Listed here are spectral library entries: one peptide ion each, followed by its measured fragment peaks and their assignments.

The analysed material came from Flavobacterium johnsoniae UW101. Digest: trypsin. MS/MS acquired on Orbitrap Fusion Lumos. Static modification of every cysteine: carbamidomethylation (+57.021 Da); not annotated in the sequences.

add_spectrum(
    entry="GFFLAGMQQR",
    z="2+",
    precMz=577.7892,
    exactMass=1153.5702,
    mz_values=np.array([110.0705, 120.0801, 129.1015, 130.0857, 136.0748, 147.1122, 175.1182, 177.1016, 200.1384, 205.0964, 211.1073, 228.1333, 228.2263, 233.1637, 237.1223, 249.1225, 260.1961, 261.1603, 277.1165, 296.1964, 352.1653, 359.1188, 365.2787, 367.2343, 367.6628, 433.1708, 466.8919, 477.1006, 506.1900, 511.5172, 584.0948, 619.2961, 690.3343, 742.3385, 796.1555, 803.4190, 813.3742, 878.4611, 950.4880, 1007.5024]),
    intensity_values=np.array([15, 100, 17, 9, 9, 17, 13, 10, 9, 11, 11, 35, 6, 13, 9, 33, 18, 8, 9, 8, 19, 11, 6, 7, 6, 7, 6, 6, 7, 6, 7, 31, 52, 19, 6, 23, 17, 19, 12, 16]),
    label=["", "imm(F)", "", "", "", "", "y1", "a2", "", "b2", "", "", "", "int FL-CO", "", "", "", "int FL", "", "", "b3", "", "", "", "", "", "", "", "", "", "", "y5", "y6", "", "", "y7", "", "", "y8", ""]
)
Assignment confidence: 98%

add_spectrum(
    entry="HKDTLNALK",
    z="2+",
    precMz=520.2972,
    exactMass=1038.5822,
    mz_values=np.array([110.0668, 110.0706, 114.8359, 118.1231, 129.1016, 130.0857, 136.0752, 141.1577, 141.5187, 146.1449, 147.1122, 169.2009, 174.6868, 187.4221, 197.4377, 201.1227, 229.1181, 248.1507, 260.1954, 266.1604, 368.1920, 376.7055, 390.7063, 405.7084, 424.7340, 433.2449, 451.7689, 515.2432, 644.3384, 647.3354, 659.4062, 709.3596, 768.4326, 774.4332, 780.3992, 799.7574, 810.3969, 893.4792, 902.5297, 917.6155]),
    intensity_values=np.array([9, 100, 5, 5, 64, 23, 16, 5, 5, 7, 53, 6, 6, 5, 6, 34, 10, 16, 20, 22, 25, 8, 8, 8, 14, 7, 12, 11, 7, 16, 19, 8, 12, 72, 27, 8, 24, 18, 49, 7]),
    label=["", "imm(H)", "", "", "y1-H2O", "y1-NH3", "", "", "", "", "y1", "", "", "", "", "", "", "b2-H2O", "y2", "b2", "", "", "b7++", "", "", "", "y8++", "", "", "", "y6", "b6", "", "y7", "b7", "", "", "b8", "y8", ""]
)
Assignment confidence: 99%